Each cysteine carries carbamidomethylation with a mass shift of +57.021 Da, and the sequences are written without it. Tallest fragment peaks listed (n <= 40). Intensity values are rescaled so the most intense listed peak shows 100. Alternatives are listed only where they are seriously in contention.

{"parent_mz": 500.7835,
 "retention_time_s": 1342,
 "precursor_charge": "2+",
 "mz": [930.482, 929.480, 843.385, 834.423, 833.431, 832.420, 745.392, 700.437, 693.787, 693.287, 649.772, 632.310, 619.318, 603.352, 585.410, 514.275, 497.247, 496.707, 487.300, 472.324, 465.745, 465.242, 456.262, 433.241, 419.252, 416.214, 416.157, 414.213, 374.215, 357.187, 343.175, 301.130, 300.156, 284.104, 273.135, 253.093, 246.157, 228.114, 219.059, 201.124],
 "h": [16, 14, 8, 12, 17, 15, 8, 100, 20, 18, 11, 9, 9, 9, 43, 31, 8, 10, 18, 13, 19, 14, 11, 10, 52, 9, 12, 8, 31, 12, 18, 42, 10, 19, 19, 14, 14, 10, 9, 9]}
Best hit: YHDLALLR (confident, 99%)
Modifications: none
Matched intensity: 43%
Cleavages seen: 5 of 7
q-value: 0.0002
Protein match: Serine protease Hayan-like (LOC113520642, A0A6J1X6G2)
Residues: 203-210
Organism: Galleria mellonella
Precursor neutral mass: 999.552 Da
Fragment matches:
472.32,y4
585.41,y5
700.44,y6
419.25,y7++
301.13,b2
416.16,b3
357.19,b6++
273.14,a2
253.09,int(HD)
300.16,int(DLA)

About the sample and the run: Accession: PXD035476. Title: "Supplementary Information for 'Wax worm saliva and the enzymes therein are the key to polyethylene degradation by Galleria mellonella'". Sample from Galleria mellonella. Conditions of this sample: material: saliva; time: larva; medium: beeswax. The sample was digested using trypsin. What were the spectra measured on? Q Exactive HF.